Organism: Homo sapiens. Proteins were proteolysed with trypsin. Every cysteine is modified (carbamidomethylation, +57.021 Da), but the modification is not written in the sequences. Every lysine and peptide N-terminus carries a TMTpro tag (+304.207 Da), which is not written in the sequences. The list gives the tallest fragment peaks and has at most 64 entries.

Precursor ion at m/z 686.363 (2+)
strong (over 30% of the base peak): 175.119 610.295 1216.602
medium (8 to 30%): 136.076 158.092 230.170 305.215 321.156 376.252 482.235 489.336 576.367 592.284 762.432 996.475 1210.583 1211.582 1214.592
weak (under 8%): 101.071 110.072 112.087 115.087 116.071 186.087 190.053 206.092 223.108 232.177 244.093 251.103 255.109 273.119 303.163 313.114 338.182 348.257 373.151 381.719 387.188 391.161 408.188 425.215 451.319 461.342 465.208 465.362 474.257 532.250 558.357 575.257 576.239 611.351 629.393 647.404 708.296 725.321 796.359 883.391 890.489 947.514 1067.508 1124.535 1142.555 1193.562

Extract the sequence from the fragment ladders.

Since the precursor at m/z 686.363 has charge 2+, its neutral mass is 1370.711 Da.

y series, read from the C-terminus, beginning at water plus a proton (19.018):
y1 175.119: +156.101 = R
y2 338.182: +163.063 = Y
y3 425.215: +87.033 = S
y4 482.235: +57.020 = G
y5 610.295: +128.060 = Q
y6 725.321: +115.026 = D
y7 796.359: +71.038 = A
y8 883.391: +87.032 = S
y9 996.475: +113.084 = L/I
MH+ exceeds the last y ion by 375.24, corresponding to A with the terminal +304.21

Series: b; read from: N-terminus; start: a proton (1.007):
b1 376.252: +375.245 = A with the terminal +304.21
b2 489.336: +113.084 = L/I
b3 576.367: +87.031 = S
b4 647.404: +71.037 = A
b5 762.432: +115.028 = D
b6 890.489: +128.057 = Q
b7 947.514: +57.025 = G
Taking water and the last b ion from MH+ leaves 406.19 = unidentified residues

The peptide ALSADQGSYR is the match, with a theoretical mass of 1370.711 Da. The masses do not tell L from I, so that choice is not read from the ladders.

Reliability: 99%
Ion assignments: Imm-Q 101.071 | Imm-R-NH3 112.087 | Imm-Y 136.076 | y1-NH3 158.092 | y1 175.119 | internal QG 186.087 | internal SY-CO 223.108 | internal DQ 244.093 | internal SY 251.103 | internal QGS-H2O 255.109 | internal QGS 273.119 | cleaved tag 305.215 | y2-NH3 321.156 | y2 338.182 | a1 348.257 | b1 376.252 | internal LSAD 387.188 | y3-NH3 408.188 | y3 425.215 | a2 461.342 | y4-NH3 465.208 | y4 482.235 | b2 489.336 | b3-H2O 558.357 | b3 576.367 | y5-H2O 592.284 | y5 610.295 | b4-H2O 629.393 | b4 647.404 | y6-NH3 708.296 | y6 725.321 | b5 762.432 | y7 796.359 | y8 883.391 | b6 890.489 | b7 947.514 | y9 996.475